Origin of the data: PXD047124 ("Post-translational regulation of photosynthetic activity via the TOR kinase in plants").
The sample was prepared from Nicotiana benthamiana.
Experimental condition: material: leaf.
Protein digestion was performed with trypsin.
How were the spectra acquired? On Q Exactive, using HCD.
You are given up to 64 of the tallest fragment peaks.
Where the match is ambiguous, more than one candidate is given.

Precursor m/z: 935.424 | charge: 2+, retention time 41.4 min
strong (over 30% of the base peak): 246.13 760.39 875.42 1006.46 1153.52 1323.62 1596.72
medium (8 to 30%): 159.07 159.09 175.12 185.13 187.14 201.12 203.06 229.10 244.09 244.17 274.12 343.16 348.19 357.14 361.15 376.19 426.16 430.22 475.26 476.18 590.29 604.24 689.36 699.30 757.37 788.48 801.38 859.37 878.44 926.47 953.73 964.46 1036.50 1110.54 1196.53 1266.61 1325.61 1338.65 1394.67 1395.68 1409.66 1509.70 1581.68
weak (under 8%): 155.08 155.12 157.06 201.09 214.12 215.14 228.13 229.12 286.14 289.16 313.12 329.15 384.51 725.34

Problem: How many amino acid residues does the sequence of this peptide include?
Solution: It contains 18 residues.

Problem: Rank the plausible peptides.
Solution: C(cam)LSDAGLFMDAVDVSGGR, probability 0.99

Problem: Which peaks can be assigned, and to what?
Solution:
  175.12 y1
  289.16 y3
  376.19 y4
  475.26 y5
  590.29 y6
  689.36 y7
  760.39 y8
  875.42 y9
  1006.46 y10
  1153.52 y11
  1266.61 y12
  1323.62 y13
  1394.67 y14
  1509.70 y15
  1596.72 y16
  274.12 b2
  361.15 b3
  476.18 b4
  604.24 b6
  1581.68 b15
  699.30 b7-H2O
  246.13 a2
  201.12 int LS
  203.06 int SD
  244.09 int DAG
  286.14 int DAV
  1395.68 y14 13C